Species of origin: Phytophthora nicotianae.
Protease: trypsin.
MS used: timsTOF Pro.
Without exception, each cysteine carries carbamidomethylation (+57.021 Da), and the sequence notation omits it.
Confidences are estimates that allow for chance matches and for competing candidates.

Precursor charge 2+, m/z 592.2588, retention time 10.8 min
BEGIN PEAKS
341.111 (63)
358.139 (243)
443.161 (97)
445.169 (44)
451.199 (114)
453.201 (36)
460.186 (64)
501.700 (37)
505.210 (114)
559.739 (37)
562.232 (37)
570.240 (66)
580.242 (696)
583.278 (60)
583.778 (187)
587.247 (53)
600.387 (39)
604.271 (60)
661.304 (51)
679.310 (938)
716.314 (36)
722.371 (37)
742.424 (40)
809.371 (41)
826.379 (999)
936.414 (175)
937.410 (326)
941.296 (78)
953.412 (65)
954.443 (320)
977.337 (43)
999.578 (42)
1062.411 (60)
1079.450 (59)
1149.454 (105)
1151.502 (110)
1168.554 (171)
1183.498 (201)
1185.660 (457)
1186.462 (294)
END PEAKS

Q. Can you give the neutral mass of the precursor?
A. The expression (m/z − 1.00728) × 2 evaluates to 1182.503 Da.

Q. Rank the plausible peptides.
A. DNQFVECSGK
Estimated probability: 99%

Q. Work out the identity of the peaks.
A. 826.38 [y7], 679.31 [y6], 580.24 [y5], 937.41 [y8-NH3], 954.44 [y8], 358.14 [b3], 936.41 [y8-H2O], 451.20 [y4], 505.21 [b4], 341.11 [b3-NH3], 604.27 [b5], 587.25 [b5-NH3], 661.30 [y6-H2O], 562.23 [y5-H2O]

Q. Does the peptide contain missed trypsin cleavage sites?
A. The peptide contains none.